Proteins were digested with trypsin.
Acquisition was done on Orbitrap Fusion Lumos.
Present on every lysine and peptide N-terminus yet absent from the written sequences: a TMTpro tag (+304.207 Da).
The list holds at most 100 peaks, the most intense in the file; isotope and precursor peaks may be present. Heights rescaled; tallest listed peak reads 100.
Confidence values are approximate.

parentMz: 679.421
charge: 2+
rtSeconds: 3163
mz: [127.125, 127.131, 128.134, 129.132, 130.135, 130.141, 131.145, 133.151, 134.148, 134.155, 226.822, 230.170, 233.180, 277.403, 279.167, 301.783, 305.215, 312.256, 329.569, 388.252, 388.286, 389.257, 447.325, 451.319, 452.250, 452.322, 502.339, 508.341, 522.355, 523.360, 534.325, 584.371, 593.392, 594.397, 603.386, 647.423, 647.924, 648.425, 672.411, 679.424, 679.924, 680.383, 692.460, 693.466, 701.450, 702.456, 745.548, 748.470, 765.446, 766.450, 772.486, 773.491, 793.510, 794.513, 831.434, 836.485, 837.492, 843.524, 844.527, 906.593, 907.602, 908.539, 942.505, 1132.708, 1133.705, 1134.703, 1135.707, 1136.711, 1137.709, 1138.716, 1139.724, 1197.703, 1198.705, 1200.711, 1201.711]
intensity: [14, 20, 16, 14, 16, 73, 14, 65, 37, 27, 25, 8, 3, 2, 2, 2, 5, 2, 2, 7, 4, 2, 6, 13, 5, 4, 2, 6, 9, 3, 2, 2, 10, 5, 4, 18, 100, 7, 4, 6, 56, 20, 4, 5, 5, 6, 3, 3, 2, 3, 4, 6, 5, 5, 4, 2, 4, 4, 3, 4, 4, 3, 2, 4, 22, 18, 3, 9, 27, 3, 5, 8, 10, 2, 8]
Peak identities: 451.319: y1+, 522.355: y2+, 593.392: y3+, 692.460: y4+, 793.510: y5+, 906.593: y6+, 452.250: b1+, 765.446: b4+, 836.485: b5+, 388.252: y5-H2O++, 701.450: b4-CH4SO+, 772.486: b5-CH4SO+, 843.524: b6-CH4SO+, 647.423: parent-CH4SO++, 679.424: parent++, 305.215: cleaved tag, 127.125: reporter ion, 127.131: reporter ion, 128.134: reporter ion, 129.132: reporter ion, 130.135: reporter ion, 130.141: reporter ion, 131.145: reporter ion, 133.151: reporter ion, 134.148: reporter ion, 134.155: reporter ion, 452.322: y1+ iso1, 523.360: y2+ iso1, 594.397: y3+ iso1, 794.513: y5+ iso1, 844.527: b6-CH4SO+ iso1, 907.602: y6+ iso1
Rank 1: M(+15.99)ITVAAK
Reliability: 99%
PTMs: oxidation on M1
Elemental formula: C48[13C]14H110N10[15N]4O16S
Monoisotopic mass: 1356.8296 Da
Matched intensity: 50%
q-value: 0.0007
Precursor neutral mass: 1356.827 Da
Residues the ladder does not order: none